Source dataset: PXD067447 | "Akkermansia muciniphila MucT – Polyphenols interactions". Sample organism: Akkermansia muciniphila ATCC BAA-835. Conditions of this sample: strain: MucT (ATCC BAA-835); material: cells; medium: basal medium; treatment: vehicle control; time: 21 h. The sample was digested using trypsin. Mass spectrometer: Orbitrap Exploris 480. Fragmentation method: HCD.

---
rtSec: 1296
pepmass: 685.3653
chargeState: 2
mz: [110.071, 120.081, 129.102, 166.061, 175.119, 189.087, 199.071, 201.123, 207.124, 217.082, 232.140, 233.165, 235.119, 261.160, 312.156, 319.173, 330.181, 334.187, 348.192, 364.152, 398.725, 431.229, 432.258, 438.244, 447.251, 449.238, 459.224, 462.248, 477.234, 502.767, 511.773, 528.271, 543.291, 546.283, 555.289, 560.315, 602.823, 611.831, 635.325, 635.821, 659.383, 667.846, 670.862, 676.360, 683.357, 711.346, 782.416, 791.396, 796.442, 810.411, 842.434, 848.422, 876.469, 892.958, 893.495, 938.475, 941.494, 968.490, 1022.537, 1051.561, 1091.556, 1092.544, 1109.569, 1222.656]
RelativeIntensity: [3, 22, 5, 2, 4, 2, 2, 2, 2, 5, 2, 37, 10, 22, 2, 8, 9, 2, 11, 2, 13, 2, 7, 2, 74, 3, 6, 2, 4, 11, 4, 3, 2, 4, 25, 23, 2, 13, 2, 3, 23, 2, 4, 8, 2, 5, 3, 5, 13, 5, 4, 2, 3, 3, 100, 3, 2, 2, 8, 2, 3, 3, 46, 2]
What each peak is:
ion	m/z
y1	175.119
y2	232.140
y3	319.173
y4	432.258
y5	560.315
y6	659.383
y7	796.442
y7 2+	398.725
y8	893.495
y8 2+	447.251
y9	1022.537
y9 2+	511.773
y10	1109.569
y10 2+	555.289
y11	1222.656
y11 2+	611.831
b2	261.160
b3	348.192
b4	477.234
b6	711.346
b7	810.411
b8	938.475
b9	1051.561
y5-NH3	543.291
y8-NH3	876.469
y8-H2O 2+	438.244
y9-H2O 2+	502.767
y10-H2O	1091.556
y10-NH3	1092.544
y10-H2O 2+	546.283
y11-H2O 2+	602.823
b3-H2O	330.181
b4-H2O	459.224
a2	233.165
a4	449.238
a7	782.416
parent-H2O 2+	676.360
SE-CO internal	189.087
SE-H2O internal	199.071
LS internal	201.123
PH-CO internal	207.124
SE internal	217.082
PH internal	235.119
PHV internal	334.187
PHVQ internal	462.248
immonium H	110.071
immonium F	120.081
ID: FLSEPHVQISGR
Confidence: 0.50
Alternative assignments: FLSEPHVQLSGR, 0.50
These differ only by I and L, which have the same mass.